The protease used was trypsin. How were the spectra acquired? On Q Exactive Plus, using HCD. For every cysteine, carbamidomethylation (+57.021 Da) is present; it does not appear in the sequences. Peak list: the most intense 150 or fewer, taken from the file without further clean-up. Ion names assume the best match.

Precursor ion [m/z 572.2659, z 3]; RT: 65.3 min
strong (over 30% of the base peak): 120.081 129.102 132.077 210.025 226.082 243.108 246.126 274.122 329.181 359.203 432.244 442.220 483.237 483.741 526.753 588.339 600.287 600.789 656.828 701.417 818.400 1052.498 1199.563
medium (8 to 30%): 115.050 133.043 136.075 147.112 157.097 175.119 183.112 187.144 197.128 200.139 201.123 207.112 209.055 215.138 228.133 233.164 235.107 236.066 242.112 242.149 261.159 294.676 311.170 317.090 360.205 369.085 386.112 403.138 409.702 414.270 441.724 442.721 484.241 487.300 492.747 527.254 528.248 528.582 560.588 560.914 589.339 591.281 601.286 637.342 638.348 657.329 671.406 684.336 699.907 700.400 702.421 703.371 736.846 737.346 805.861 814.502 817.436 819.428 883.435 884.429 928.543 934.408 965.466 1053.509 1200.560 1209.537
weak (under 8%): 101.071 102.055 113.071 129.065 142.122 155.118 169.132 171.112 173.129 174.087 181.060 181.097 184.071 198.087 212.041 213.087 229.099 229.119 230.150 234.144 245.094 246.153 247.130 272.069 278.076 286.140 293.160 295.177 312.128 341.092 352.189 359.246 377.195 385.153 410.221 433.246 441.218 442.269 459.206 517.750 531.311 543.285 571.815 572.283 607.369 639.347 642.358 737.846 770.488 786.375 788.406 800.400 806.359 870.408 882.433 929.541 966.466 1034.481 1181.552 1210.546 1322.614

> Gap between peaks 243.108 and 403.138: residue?
The two peaks differ by 160.030; this matches cysteine (C) with carbamidomethylation, residue mass 160.031.

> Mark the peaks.
y1 +R: 175.119
y3 +PS: 359.203
y4 +K: 487.300
y5 +T: 588.339
y5++: 294.676
y6 +D: 703.371
y6++: 352.189
y7 +D: 818.400
y7++: 409.702
y8 +F: 965.466
y8++: 483.237
y9 +S: 1052.498
y9++: 526.753
y10 +F: 1199.563
y10++: 600.287
y11++ +I: 656.828
y12++ +C: 736.846
b2 +NQ: 243.108
b3 +C: 403.138
y9-H2O: 1034.481
y9-H2O++: 517.750
y10-H2O: 1181.552
y10-H2O++: 591.281
b2-NH3: 226.082
b3-NH3: 386.112
internal FS-CO: 207.112
internal TK: 230.150
internal IF-CO: 233.164
internal FS: 235.107
internal CI-CO: 246.126
internal IF: 261.159
internal CI: 274.122
immonium Q: 101.071
immonium F: 120.081
immonium C(cam): 133.043
internal CI-CO isotope: 247.130
y5++ isotope: 295.177
y3 isotope: 360.205
y8++ isotope: 483.741
y8++ 2nd isotope: 484.241
y9++ isotope: 527.254
y5 isotope: 589.339
y10++ isotope: 600.789
y10++ 2nd isotope: 601.286
y11++ isotope: 657.329
y12++ isotope: 737.346
y12++ 2nd isotope: 737.846
y8 isotope: 966.466
y9 isotope: 1053.509
y10 isotope: 1200.560

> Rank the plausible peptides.
NQCIFSFDDTKPSR
Match confidence: 99%

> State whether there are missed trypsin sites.
Missed cleavages: none.

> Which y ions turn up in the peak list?
y1, y3, y4, y5, y6, y7, y8, y9, y10, y11 and y12.